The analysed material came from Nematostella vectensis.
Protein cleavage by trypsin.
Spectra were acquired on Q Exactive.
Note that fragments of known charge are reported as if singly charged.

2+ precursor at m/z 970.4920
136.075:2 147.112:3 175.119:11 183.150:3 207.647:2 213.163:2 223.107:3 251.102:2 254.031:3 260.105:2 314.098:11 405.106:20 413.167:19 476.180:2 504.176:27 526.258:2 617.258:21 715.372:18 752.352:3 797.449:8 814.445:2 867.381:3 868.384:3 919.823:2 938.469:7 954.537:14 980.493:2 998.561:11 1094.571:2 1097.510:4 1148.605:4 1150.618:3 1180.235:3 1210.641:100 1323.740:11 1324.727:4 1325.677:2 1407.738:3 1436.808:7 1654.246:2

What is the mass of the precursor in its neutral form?
1938.969 Da, where the mass equals 2 times (m/z − 1.00728).

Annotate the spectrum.
y1 +R at 175.119 | y6 at 715.372 | y7 +V at 814.445 | y9 +AL at 998.561 | y11 +PD at 1210.641 | y13 +II at 1436.808 | b3 +DEC(+57.02) at 405.106 | b4 +V at 504.176 | b5 +I at 617.258 | a4 at 476.180 | internal C(+57.02)V at 260.105

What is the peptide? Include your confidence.
DEC(+57.02)VIIPDALVPNLTDR
Probability correct: 0.99